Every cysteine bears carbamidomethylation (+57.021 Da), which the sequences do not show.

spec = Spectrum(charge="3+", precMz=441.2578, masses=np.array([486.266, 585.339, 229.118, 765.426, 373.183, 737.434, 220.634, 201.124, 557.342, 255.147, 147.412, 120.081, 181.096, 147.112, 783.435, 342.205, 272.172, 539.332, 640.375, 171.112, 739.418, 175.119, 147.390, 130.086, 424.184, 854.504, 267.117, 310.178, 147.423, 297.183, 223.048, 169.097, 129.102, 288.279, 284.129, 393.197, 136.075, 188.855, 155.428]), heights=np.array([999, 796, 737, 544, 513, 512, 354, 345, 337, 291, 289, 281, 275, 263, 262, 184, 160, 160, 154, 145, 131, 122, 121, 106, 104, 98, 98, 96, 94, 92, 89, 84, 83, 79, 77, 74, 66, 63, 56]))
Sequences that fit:
#1 RTDLVPTVPAPR	confident, 99%
Chemical formula: C58H100N18O17
Monoisotopic mass: 1320.7514 Da
Mass error: +0.1 ppm
Intensity explained: 68%
Bond coverage: 8 of 11
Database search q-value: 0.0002
Observed mass: 1320.752 Da
Order taken from the database: R1-D3, P9-A10
Peak assignments:
mz,ion
169.097,internal PA
175.119,y1
201.124,internal TV
220.634,y4++
229.118,internal DL
255.147,y2-NH3
272.172,y2
373.183,b3
486.266,b4
539.332,y5
557.342,a5
585.339,b5
640.375,y6
737.434,y7
765.426,b7-H2O
783.435,b7

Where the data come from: The study's record names Spodoptera frugiperda and Trichoplusia ni. Conditions of this sample: strain: High Five; material: cells; extract: tryptic peptides, high pH reversed-phase prefractionated; method: MaxQuant Andromeda peak list, HCD FTMS. The proteins were cleaved with trypsin. Fragment m/z values are singly charged equivalents where a charge could be assigned, and as recorded otherwise.